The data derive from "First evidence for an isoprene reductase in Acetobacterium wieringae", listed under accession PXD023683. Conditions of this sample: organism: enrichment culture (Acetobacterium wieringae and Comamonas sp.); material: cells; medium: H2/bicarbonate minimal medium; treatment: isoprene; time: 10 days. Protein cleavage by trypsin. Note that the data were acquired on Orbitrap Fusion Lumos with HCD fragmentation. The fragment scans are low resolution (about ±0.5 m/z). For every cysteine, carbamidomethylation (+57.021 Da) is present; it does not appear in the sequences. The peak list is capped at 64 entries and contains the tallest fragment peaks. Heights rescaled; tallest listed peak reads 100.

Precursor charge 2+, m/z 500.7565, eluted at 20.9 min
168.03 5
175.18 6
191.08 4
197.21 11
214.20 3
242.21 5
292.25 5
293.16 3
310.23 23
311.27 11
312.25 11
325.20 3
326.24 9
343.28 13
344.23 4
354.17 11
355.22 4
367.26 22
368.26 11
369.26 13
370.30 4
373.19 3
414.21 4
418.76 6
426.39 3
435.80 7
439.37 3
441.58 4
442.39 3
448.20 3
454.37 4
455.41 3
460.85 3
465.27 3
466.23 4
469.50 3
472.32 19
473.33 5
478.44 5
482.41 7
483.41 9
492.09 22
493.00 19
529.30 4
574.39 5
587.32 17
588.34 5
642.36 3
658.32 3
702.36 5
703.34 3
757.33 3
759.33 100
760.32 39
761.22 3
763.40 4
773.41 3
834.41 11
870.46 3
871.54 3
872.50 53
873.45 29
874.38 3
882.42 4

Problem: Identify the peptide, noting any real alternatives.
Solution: KIGDDEPAR
Confidence: 0.99

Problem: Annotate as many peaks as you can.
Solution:
y1 175.18
a2 214.20
b2 242.21
y3-H2O 325.20
y3-NH3 326.24
y3 343.28
b4 414.21
y4-H2O 454.37
y4 472.32
y4 isotope 473.33
precursor-H2O^2+ 492.09
b5 529.30
y5 587.32
y5 isotope 588.34
b6 658.32
y6 702.36
y6 isotope 703.34
y7 759.33
y7 isotope 760.32
y8 872.50
y8 isotope 873.45

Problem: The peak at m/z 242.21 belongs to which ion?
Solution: That's b2 at m/z 242.21, in other words the first 2 residues (KI), charge 1+.

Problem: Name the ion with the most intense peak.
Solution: The ion at m/z 759.33 is y7, corresponding to the last 7 residues (GDDEPAR), charge 1+.

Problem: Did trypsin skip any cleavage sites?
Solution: 1 skipped, after K1.